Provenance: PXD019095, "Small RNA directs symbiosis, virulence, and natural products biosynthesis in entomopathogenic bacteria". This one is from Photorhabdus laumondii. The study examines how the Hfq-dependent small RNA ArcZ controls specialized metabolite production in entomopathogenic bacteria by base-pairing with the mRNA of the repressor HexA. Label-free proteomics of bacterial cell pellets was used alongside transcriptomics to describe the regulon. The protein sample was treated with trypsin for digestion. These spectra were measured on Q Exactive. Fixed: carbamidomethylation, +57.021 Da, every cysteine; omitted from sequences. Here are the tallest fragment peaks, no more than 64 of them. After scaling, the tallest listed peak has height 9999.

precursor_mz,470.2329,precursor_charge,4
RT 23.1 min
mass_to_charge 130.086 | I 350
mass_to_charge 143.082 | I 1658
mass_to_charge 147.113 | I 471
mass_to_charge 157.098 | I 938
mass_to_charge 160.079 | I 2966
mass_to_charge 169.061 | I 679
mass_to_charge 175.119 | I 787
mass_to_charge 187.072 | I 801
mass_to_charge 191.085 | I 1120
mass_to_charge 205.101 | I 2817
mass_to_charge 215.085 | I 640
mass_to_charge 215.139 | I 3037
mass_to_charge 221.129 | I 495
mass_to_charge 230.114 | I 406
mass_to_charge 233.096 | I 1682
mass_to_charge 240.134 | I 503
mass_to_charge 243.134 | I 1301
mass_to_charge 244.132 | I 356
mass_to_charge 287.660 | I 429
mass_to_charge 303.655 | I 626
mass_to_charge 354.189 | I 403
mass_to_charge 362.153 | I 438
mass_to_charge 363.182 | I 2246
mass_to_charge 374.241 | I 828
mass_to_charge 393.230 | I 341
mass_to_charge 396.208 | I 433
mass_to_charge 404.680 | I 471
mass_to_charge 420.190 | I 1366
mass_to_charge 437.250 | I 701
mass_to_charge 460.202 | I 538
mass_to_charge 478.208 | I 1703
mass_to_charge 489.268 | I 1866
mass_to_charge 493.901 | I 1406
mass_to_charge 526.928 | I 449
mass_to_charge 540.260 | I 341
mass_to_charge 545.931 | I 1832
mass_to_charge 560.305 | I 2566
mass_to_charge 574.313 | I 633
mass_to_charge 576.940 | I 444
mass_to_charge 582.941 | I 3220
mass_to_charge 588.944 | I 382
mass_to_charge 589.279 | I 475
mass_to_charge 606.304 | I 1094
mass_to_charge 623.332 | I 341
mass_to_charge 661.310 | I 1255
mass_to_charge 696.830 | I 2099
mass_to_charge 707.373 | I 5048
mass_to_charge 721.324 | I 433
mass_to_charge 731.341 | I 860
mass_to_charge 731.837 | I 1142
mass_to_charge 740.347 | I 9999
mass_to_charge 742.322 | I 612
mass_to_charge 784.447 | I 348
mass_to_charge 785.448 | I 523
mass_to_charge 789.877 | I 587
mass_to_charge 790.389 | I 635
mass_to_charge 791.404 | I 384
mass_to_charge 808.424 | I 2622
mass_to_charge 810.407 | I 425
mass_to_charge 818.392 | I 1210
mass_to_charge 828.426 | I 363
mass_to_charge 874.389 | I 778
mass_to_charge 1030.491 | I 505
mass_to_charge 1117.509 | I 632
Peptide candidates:
* IEGVSALRDESDKDGMR 0.99
Mass error: +4.0 ppm | Intensity explained: 48% | Bonds covered: 11 of 16 | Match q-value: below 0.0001 | Source protein: DNA gyrase subunit A (gyrA, A0A6L9JT02) | Organism: Photorhabdus laumondii | Order taken from the database: L7-S11, G15-M16
Peak labels:
y13++ 740.347
a2 215.139
y3 363.182
y12++ 696.830
y15+++ 545.931
y4 478.208
y13+++ 493.901
b2 243.134
y11++ 661.310
y15++ 818.392
y13-NH3++ 731.837
y5 606.304
internal GV 157.098
y13-H2O++ 731.341
internal EG 187.072
y1 175.119
internal EG-H2O 169.061
y14++ M+1 790.389
y5++ 303.655
y14++ 789.877
y4-H2O 460.202
y5-NH3 589.279
y14+++ 526.928
y6 721.324
y16+++ 588.944
internal DK 244.132